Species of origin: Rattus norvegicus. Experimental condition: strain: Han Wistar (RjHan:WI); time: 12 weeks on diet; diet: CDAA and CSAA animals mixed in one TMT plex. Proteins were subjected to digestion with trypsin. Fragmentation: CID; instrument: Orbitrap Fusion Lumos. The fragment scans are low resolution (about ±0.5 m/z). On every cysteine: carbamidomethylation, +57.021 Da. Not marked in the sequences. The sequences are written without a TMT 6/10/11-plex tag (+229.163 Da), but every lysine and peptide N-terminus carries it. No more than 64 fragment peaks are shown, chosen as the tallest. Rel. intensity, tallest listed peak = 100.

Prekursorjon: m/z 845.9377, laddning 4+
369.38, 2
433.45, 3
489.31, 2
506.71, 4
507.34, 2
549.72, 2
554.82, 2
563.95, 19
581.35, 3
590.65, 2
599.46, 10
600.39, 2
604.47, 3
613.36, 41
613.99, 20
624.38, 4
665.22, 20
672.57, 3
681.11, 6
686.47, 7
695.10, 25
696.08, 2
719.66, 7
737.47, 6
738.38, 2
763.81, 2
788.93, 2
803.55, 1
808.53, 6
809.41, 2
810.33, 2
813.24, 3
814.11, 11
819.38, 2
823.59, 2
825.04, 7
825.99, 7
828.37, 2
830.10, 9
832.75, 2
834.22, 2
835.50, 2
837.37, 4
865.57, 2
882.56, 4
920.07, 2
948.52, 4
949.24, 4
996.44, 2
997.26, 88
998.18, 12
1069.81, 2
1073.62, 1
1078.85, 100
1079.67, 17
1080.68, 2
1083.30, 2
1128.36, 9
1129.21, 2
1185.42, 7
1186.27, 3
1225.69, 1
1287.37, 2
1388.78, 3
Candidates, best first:
1. GHTVLAGM[Oxidation]NVYPPEFENIKEEYNVR, confident
Chemical formula: C146[13C]8H236N36[15N]2O45S; Calculated mass: 3379.7277 Da; Precursor mass error: -1.8 ppm; Intensity explained: 64%; Order taken from the database: G1-V4, P13-E14, F15-R25
Fragment assignments: y11++ (835.50), y13++ (948.52), y14++ (997.26), y14+++ (665.22), y15++ (1078.85), y16++ (1128.36), y17++ (1185.42), b4+ (624.38), b5+ (737.47), b6+ (808.53), b7+ (865.57), b7++ (433.45), b9++ (563.95), b10+ (1225.69), b10++ (613.36), b11+ (1388.78), b11++ (695.10), b5+ isotope (738.38)